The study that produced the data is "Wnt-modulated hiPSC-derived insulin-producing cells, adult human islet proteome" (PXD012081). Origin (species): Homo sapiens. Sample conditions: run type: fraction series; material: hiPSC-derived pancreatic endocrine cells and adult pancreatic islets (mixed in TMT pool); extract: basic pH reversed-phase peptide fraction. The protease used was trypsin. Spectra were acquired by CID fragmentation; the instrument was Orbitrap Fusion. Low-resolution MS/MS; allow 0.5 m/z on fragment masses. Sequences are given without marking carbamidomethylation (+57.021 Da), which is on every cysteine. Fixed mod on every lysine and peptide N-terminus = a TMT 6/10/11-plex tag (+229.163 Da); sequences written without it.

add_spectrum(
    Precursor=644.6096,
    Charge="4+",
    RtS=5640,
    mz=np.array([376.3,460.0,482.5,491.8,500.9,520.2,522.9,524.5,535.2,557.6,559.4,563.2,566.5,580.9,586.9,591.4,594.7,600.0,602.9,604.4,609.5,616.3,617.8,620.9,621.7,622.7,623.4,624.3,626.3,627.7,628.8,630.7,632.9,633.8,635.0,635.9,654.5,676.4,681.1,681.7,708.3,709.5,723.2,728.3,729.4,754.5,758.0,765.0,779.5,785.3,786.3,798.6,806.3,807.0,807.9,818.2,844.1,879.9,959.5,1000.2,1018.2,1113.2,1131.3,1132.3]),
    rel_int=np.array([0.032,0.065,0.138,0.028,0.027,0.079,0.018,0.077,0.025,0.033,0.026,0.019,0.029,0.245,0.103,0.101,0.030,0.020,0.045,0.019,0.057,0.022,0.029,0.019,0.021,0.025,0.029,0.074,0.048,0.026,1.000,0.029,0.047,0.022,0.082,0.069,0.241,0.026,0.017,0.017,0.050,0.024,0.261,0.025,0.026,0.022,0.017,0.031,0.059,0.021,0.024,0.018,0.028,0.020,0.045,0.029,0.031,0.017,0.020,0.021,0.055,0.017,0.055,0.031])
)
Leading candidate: GM[Oxidation]TPGEAEIHFLENAKK
Match confidence: 99%
Could also be: -
Theoretical neutral mass: 2574.4084 Da
Error: +0.3 ppm
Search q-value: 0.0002
Precursor neutral mass: 2574.409 Da
Order taken from the database: G1-E6, A7-E8, L12-K17
Peaks accounted for: 654.5 = y7++, 723.2 = y8++, 482.5 = y8+++, 586.9 = y11+++, 818.2 = b6+, 1018.2 = b8+, 1131.3 = b9+, 635.0 = b10++, 708.3 = b11++, 1132.3 = b9+ iso1